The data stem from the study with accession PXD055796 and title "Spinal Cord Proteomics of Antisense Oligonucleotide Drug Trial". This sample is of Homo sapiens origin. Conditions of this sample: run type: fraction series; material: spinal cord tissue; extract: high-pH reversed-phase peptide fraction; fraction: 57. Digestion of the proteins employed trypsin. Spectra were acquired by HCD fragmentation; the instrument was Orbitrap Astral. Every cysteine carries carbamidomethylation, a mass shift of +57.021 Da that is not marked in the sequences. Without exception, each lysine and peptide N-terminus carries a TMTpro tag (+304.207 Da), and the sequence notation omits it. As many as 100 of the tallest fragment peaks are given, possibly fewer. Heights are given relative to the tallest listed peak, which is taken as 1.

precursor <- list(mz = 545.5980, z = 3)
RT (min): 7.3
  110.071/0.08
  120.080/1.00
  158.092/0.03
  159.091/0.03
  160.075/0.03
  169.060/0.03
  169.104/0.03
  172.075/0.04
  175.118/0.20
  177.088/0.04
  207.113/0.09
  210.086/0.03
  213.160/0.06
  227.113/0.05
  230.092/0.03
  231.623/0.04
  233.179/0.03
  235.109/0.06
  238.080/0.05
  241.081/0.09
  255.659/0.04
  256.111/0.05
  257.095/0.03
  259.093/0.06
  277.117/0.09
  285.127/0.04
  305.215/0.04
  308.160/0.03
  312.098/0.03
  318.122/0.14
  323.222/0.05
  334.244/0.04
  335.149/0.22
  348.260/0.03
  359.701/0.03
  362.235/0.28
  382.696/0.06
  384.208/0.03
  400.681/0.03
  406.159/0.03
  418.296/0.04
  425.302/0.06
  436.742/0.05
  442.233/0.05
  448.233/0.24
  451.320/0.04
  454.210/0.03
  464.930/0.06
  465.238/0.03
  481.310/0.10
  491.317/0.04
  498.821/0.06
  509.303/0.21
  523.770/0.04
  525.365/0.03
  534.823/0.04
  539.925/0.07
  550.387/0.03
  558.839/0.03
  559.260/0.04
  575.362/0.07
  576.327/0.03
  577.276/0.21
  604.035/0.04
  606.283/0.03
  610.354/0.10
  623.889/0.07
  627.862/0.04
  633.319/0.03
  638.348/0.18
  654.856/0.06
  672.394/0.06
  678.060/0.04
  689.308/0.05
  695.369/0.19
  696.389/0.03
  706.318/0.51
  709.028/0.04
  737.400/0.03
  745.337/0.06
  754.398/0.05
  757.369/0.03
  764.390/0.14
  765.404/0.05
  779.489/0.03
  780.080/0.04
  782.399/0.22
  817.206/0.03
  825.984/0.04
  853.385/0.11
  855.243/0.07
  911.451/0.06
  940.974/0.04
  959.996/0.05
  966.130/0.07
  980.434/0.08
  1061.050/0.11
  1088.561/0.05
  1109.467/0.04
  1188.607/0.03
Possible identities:
* GFEGSFEELCR: very high
Modifications: only the fixed ones; Formula: C65[13C]7H108N16[15N]2O23S; Monoisotopic mass: 1633.7731 Da; Error: -0.6 ppm; Matched intensity: 61%; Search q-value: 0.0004; Observed mass: 1633.772 Da; Stretches of unproven order: none
Fragment ions: {"imm. F": 120.080, "y1-NH3": 158.092, "y1": 175.118, "internal-SF-CO": 207.113, "internal-SF": 235.109, "internal-EE-H2O": 241.081, "internal-EE": 259.093, "internal-FE": 277.117, "intact tag": 305.215, "y2-NH3": 318.122, "a1": 334.244, "y2": 335.149, "b1": 362.235, "internal-FEE": 406.159, "y3": 448.233, "a2": 481.310, "b2": 509.303, "precursor-NH3^3": 539.925, "y4-H2O": 559.260, "y4": 577.276, "a3": 610.354, "b3": 638.348, "b4": 695.369, "y5": 706.318, "b5-H2O": 764.390, "b5": 782.399, "y6": 853.385, "b6-H2O": 911.451}